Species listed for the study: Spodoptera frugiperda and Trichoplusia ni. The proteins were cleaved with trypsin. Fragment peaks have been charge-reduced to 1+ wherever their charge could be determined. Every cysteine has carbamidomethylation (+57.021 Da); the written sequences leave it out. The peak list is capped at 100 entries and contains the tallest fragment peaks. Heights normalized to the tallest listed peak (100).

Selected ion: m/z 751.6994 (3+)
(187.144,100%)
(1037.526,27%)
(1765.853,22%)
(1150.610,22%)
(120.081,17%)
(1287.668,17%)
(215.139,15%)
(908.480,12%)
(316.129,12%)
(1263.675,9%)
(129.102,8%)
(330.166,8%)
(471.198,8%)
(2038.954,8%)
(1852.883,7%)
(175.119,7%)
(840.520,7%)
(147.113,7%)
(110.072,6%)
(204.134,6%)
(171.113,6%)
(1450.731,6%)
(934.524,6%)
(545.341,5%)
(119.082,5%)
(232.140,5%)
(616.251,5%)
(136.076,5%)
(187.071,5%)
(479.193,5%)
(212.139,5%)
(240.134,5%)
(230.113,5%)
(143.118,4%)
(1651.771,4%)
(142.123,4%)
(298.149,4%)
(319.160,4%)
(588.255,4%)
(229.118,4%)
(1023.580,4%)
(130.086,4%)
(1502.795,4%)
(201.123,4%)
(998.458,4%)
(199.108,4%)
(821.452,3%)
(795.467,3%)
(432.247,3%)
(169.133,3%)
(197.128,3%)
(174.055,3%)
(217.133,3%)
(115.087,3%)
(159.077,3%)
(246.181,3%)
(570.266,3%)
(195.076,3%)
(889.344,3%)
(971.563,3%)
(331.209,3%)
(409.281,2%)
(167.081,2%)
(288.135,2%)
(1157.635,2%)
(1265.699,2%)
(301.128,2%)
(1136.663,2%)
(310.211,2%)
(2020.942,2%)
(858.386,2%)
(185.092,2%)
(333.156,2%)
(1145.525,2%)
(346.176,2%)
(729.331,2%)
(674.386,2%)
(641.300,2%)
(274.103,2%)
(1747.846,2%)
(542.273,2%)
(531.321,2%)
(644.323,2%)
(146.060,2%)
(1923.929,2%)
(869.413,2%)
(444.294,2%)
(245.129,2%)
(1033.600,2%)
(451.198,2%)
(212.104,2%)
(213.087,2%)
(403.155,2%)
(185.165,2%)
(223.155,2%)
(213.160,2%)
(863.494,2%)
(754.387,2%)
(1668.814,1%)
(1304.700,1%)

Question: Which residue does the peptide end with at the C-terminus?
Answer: Arginine, R.

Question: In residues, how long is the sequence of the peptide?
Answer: Its length is 19 residues.

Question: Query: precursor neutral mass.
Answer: 2252.076 Da = 3 × (m/z − 1.00728).

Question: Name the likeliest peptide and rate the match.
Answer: TIDASPW(diox)YHIESFETLVGR
How sure: 90%

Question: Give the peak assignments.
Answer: y1 (175.12), y2 (232.14), y3 (331.21), y4 (444.29), y5 (545.34), y6 (674.39), y7 (821.45), y8 (908.48), y9 (1037.53), y10 (1150.61), y11 (1287.67), y12 (1450.73), y13 (1668.81), y14 (1765.85), y15 (1852.88), y16 (1923.93), y17 (2038.95), b2 (215.14), b3 (330.17), y13-17 (1651.77), y14-18 (1747.85), y17-18 (2020.94), b2-18 (197.13), a2 (187.14), int(AS) (159.08), int(SP-18) (167.08), int(SP) (185.09), int(LV-28) (185.17), int(DA) (187.07), int(ID-28) (201.12), int(LV) (213.16), int(ID) (229.12), int(DAS) (274.10), int(PW(diox)-28) (288.14), int(YH) (301.13), int(PW(diox)) (316.13), int(PW(diox)Y) (479.19), int(PW(diox)YH) (616.25), int(PW(diox)YHI) (729.33), immonium H (110.07), immonium F (120.08), immonium Y (136.08)

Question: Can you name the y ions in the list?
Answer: y1, y2, y3, y4, y5, y6, y7, y8, y9, y10, y11, y12, y13, y14, y15, y16 and y17.